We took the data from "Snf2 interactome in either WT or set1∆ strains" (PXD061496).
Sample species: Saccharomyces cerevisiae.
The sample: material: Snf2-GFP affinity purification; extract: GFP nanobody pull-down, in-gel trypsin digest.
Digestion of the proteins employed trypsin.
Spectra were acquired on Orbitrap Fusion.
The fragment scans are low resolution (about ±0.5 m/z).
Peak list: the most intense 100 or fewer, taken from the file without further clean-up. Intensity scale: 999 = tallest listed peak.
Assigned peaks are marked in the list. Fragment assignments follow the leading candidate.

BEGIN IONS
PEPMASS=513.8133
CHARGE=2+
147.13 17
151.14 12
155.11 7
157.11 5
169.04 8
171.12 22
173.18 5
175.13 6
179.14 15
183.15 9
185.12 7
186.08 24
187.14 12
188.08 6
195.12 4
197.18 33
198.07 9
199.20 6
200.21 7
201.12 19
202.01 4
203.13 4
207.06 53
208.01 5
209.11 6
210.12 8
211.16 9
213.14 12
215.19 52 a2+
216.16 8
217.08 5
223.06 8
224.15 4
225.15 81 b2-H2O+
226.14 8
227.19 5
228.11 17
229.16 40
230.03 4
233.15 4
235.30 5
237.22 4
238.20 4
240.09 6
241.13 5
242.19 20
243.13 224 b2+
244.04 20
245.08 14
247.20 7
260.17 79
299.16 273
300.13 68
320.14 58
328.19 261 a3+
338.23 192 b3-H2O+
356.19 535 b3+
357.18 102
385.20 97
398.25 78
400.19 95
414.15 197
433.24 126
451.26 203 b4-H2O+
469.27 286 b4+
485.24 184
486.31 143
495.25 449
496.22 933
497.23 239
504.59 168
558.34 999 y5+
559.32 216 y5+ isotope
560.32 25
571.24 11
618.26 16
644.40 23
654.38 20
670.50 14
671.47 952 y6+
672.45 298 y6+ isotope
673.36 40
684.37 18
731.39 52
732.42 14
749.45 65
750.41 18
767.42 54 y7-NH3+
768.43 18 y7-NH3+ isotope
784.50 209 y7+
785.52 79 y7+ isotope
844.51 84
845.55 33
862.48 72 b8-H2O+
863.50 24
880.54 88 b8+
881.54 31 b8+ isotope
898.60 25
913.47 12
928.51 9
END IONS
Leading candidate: IQ[Deamidated]LLSNLPK
Confidence: fairly confident, 85%
Close rivals: IQ[Deamidated]LLSNPLK, doubtful, 10%
Mods: deamidation on Q2 | Chemical formula: C47H83N11O14 | Monoisotopic mass: 1025.6121 Da | Mass error: -0.0 ppm | Explained intensity: 53% | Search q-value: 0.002 | Source protein: Topoisomerase 1-associated factor 1 (TOF1, P53840) | Location: 570-578 | Taxon: Saccharomyces cerevisiae